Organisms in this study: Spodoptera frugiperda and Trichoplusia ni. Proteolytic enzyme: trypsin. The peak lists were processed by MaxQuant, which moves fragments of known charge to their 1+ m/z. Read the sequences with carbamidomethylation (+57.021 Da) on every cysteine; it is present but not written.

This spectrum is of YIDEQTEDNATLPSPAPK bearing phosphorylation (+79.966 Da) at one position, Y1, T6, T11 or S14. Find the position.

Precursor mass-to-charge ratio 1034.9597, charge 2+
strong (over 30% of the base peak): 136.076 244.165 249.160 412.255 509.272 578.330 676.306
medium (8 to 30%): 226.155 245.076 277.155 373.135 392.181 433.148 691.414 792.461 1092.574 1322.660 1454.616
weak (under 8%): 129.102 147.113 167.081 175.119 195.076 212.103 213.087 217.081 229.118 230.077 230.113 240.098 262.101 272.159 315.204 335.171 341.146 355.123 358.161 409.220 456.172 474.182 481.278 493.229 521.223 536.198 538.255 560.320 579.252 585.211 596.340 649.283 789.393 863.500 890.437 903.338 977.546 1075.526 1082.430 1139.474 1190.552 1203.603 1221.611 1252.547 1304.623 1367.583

The site is S14, that is, YIDEQTEDNATLPS(+79.97)PAPK. The signal assigned to y5 at 579.252, y6 at 676.306 and y7 at 789.393 is compatible with S14 and not with T11. A modification at S14 accounts for y6 at 676.306, y7 at 789.393 and y8 at 890.437, whereas one at T6 does not. The assignment to S14 agrees with b2 at 277.155, b3 at 392.181 and y6 at 676.306, while the assignment to Y1 does not.

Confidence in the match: 0.99
Peak assignments: 578.33: y6-H3PO4, 249.16: a2, 244.17: y2, 136.08: immonium Y, 412.26: y4, 676.31: y6, 392.18: b3, 245.08: internal DE, 277.16: b2, 373.14: internal DEQ, 1322.66: y13-H3PO4, 792.46: y8-H3PO4, 226.16: y2-H2O, 433.15: internal PS(+79.97)PA, 691.41: y7-H3PO4, 1092.57: y11-H3PO4, 1221.61: y12-H3PO4, 977.55: y10-H3PO4, 129.10: y1-H2O, 789.39: y7, 863.50: y9-H3PO4, 217.08: internal DE-CO, 890.44: y8, 521.22: b4, 481.28: y5-H3PO4, 212.10: internal QT-H2O, 147.11: y1, 474.18: internal DEQT, 1075.53: y10, 358.16: internal IDE, 355.12: internal DEQ-H2O, 229.12: internal ID, 230.11: internal QT, 493.23: a4, 315.20: y3, 579.25: y5, 230.08: internal DN, 649.28: b5, 1190.55: y11